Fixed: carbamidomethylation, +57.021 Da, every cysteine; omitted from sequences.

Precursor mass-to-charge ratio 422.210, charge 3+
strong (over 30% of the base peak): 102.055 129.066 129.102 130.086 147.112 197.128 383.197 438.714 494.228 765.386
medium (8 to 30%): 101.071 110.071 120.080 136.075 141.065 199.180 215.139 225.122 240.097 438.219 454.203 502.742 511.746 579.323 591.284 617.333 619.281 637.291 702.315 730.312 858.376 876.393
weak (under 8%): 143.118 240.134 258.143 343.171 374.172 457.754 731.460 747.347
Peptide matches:
  ELEQGERFEK (prob. 90%)
PTMs: none
Elemental formula: C54H85N15O20
Theoretical neutral mass: 1263.6095 Da
Cleavages seen: 4 of 9
Protein: adenylate kinase (MEDL_5141, A0A8S3Q6C8)
Precursor neutral mass: 1263.608 Da
Residues the ladder does not order: E1-L2, E3-Q4, G5-E6, R7-E9
Explained peaks: y1 147.112, y4 579.323, y6 765.386, y6 2+ 383.197, y8 2+ 511.746, y1-H2O 129.102, y1-NH3 130.086, y2-H2O 258.143, y7-H2O 2+ 438.219, y7-NH3 2+ 438.714, y8-H2O 2+ 502.742, b2-H2O 225.122, a1 102.055, a2 215.139, int GER 343.171, imm(Q) 101.071, imm(F) 120.080

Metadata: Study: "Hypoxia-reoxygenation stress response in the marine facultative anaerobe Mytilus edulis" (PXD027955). This one is from Mytilus edulis. Sample details: material: digestive gland mitochondria; extract: phosphoprotein enrichment; treatment: normoxic control. Cleavage enzyme: trypsin. Measured on Q Exactive.